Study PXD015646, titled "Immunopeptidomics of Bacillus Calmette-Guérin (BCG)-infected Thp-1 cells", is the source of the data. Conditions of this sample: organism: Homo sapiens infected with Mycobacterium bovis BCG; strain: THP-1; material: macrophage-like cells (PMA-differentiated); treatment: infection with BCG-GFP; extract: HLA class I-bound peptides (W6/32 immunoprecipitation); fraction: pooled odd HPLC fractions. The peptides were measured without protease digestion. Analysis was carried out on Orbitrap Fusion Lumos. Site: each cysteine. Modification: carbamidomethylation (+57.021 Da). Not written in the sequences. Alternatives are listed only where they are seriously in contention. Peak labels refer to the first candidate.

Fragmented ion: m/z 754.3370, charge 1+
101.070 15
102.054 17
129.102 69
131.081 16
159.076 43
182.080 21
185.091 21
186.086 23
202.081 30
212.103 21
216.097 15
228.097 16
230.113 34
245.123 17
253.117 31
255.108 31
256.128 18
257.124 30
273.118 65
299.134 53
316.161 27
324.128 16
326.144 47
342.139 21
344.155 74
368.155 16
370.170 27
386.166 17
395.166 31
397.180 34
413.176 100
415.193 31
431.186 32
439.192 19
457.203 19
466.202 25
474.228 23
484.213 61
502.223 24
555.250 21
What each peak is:
- y1 +Y, 182.08
- y2 +A, 253.12
- b6, 415.19
- b7 +S, 502.22
- b6-H2O, 397.18
- a2, 101.07
- a7, 474.23
- int AGS, 216.10
Proposed peptide: GAAAGSSAY
Probability: 98%
Other contenders: none in contention
Modifications: none | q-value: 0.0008 | Precursor neutral mass: 753.330 Da | Order not fixed by the main ion series: G1-S6